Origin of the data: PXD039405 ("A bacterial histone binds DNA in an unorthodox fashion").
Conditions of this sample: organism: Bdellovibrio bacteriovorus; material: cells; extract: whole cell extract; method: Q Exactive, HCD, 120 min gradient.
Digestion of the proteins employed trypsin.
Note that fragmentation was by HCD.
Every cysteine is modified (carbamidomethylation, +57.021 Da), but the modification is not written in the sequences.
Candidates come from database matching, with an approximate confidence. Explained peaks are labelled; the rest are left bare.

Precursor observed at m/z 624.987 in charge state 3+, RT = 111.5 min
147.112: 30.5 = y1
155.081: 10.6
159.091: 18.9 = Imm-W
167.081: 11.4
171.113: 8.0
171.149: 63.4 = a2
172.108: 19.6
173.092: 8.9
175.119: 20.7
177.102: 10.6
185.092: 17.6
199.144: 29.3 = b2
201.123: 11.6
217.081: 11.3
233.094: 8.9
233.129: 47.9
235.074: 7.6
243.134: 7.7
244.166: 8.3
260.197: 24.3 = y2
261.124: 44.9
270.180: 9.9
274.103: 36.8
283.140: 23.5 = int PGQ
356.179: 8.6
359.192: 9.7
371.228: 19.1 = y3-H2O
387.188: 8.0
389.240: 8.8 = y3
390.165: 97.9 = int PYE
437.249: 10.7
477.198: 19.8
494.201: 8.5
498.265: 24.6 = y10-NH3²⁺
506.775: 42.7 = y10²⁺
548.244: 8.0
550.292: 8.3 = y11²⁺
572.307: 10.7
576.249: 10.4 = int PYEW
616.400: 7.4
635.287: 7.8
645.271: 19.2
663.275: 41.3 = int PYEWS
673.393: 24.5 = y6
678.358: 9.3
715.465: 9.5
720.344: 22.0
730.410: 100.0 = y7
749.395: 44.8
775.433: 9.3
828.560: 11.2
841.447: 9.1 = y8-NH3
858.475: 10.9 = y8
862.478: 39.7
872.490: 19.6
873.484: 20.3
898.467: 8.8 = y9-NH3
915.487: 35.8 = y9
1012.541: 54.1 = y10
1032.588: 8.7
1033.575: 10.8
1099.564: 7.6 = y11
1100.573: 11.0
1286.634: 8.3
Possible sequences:
1) VVPYEWSPGQGGNIEIK, probability 0.99
PTMs: none | Formula: C86H129N21O26 | Intensity explained: 52% | Protein: Thiol:disulfide interchange protein (B9G79_03125, A0A1Z3ND41) | Taxon: Bdellovibrio bacteriovorus | Measured neutral mass: 1871.939 Da